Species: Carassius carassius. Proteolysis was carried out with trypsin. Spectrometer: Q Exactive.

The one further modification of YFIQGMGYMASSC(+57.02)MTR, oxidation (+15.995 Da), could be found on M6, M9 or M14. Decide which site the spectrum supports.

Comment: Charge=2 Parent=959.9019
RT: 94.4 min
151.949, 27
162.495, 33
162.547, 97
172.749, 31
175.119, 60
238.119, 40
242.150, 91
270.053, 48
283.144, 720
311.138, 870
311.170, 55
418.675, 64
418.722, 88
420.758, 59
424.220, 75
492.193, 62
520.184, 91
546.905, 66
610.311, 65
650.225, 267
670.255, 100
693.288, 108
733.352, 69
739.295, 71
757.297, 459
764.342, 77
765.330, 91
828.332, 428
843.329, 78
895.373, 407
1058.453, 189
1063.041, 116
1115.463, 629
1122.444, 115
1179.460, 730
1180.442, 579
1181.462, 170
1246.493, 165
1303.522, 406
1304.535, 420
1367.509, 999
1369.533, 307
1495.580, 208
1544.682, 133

On the basis of y6 at 757.297 and y7 at 828.332, the site that fits is M14, not M9. y6 at 757.297, y7 at 828.332 and y10 at 1179.460 can be explained by M14 but not by M6. The site is M14, and the peptide is written YFIQGMGYMASSC(+57.02)M(+15.99)TR.

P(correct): 0.99
Assignments: 175.119: y1 +R, 757.297: y6, 828.332: y7 +A, 1122.444: y9 +YM, 1179.460: y10 +G, 1367.509: y12 +GM, 1495.580: y13 +Q, 311.138: b2 +YF, 424.220: b3 +I, 739.295: y6-18, 895.373: y8-64, 1115.463: y10-64, 1246.493: y11-64, 1303.522: y12-64, 283.144: a2, 242.150: IQ internal, 1304.535: y12-64 iso1